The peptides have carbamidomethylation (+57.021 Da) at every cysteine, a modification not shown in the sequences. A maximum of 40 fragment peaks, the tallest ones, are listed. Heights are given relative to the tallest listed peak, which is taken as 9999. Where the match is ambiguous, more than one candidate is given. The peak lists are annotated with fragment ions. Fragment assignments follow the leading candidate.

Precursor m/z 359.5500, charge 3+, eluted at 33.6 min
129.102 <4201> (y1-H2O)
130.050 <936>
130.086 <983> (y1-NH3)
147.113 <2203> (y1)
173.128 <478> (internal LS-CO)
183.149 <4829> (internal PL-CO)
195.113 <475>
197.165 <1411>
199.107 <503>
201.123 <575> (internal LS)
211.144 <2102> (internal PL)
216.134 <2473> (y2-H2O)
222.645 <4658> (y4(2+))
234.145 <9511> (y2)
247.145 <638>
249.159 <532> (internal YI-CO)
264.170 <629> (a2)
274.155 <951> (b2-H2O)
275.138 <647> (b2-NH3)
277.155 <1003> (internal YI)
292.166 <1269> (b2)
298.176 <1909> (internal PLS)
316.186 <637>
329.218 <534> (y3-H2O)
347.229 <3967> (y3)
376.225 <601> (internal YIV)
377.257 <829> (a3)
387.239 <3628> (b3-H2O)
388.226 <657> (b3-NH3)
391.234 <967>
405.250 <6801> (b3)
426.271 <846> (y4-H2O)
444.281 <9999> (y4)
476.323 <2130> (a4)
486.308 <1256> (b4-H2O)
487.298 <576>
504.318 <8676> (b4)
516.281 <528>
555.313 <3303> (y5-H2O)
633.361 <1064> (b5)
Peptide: KYIVEPLSK
Match confidence: 99%
Next best: none found
Modified residues: none; Elemental formula: C51H85N11O14; Precursor mass error: +0.4 ppm; Explained intensity: 93%; Bond coverage: 7 of 8; From protein: Beta-1,3-galactosyl-O-glycosyl-glycoprotein beta-1,6-N-acetylglucosaminyltransferase (GCNT1, Q02742); Residues: 108-116; Measured neutral mass: 1075.628 Da; Order taken from the database: K1-Y2

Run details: The sample was obtained from Homo sapiens. Enzyme used for proteolysis: trypsin. Which fragmentation method? HCD.